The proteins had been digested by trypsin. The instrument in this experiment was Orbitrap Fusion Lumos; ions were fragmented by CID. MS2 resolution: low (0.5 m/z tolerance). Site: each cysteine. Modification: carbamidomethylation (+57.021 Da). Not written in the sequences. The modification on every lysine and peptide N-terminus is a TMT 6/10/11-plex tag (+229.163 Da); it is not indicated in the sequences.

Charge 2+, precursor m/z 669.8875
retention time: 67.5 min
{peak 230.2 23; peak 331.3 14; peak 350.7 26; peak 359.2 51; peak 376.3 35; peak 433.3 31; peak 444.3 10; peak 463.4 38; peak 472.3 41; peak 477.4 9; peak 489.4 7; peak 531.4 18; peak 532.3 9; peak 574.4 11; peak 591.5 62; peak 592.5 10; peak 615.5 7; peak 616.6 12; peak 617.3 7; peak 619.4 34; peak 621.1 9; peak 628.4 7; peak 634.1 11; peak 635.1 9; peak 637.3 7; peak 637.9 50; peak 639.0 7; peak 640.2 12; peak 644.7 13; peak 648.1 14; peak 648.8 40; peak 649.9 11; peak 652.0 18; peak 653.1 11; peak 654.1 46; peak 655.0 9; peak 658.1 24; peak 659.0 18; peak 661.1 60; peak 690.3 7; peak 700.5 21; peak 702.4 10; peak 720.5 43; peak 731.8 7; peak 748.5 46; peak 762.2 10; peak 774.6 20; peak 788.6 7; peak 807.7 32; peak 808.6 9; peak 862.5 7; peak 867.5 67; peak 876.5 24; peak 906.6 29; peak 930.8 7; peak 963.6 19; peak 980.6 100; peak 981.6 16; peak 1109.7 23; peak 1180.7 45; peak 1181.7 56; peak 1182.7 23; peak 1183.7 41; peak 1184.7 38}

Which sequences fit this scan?
ELFEQSK (confidence 0.99)

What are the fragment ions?
331.3 [a(1)], 359.2 [b(1)], 376.3 [y(1)], 444.3 [a(2)], 463.4 [y(2)], 472.3 [b(2)], 574.4 [y(3)-NH3], 591.5 [a(3) or y(3)], 619.4 [b(3)], 661.1 [p-H2O++], 720.5 [y(4)], 748.5 [b(4)], 867.5 [y(5)], 876.5 [b(5)], 963.6 [b(6) or y(6)-NH3], 980.6 [y(6)], 981.6 [y(6) isotope]

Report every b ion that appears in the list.
b1, b2, b3, b4 and b5.

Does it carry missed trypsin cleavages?
No missed sites.

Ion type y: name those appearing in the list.
y1, y2, y4, y5 and y6.